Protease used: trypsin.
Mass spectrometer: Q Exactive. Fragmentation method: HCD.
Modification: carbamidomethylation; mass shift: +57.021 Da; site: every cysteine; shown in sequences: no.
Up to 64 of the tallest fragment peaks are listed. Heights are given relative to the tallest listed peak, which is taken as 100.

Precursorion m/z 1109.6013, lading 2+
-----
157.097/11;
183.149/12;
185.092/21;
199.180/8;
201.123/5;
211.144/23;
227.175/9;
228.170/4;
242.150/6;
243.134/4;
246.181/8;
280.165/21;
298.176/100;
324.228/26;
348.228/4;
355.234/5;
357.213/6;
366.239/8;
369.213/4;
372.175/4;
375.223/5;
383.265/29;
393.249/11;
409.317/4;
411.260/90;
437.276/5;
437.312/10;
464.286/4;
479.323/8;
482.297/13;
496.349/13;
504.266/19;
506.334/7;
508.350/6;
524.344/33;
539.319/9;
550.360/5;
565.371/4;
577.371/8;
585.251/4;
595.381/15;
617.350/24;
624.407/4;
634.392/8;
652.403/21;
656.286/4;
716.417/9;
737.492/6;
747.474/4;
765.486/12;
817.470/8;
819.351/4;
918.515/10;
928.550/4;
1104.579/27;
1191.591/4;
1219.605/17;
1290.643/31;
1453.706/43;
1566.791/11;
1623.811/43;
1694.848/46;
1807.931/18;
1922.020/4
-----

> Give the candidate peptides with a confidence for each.
SPLLIAGLYADGETTVIEEVK
Confidence: 0.99
Alternatives: none close

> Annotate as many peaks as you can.
b3 298.176
b4 411.260
y16 1694.848
y15 1623.811
y13 1453.706
b5 524.344
y12 1290.643
a4 383.265
y10 1104.579
internal PLL 324.228
y5 617.350
internal PL 211.144
b7 652.403
b3-H2O 280.165
b2 185.092
y4 504.266
y17 1807.931
y11 1219.605
b6 595.381
a5 496.349
b8 765.486
internal PL-CO 183.149
b4-H2O 393.249
a2 157.097
y14 1566.791
internal PLLI 437.312
y8 918.515
y6 716.417
internal LL 227.175
y2 246.181
b7-H2O 634.392
y7 817.470
b6-H2O 577.371
internal LL-CO 199.180
b5-H2O 506.334
internal IAG 242.150
y3-H2O 357.213
a8 737.492
internal PLLIA 508.350
internal LIAG 355.234
y3 375.223
internal TV 201.123
internal IEE 372.175
internal IE 243.134
a7 624.407
y2-H2O 228.170
b9 928.550
internal PLLIAG 565.371
b8-H2O 747.474

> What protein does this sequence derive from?
3-phosphoshikimate 1-carboxyvinyltransferase (aroA, A3DGD9, Acetivibrio thermocellus), residues 169 to 189.

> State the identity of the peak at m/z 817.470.
m/z 817.470 is assigned as y7, that is, the last 7 residues (TVIEEVK), charge 1+.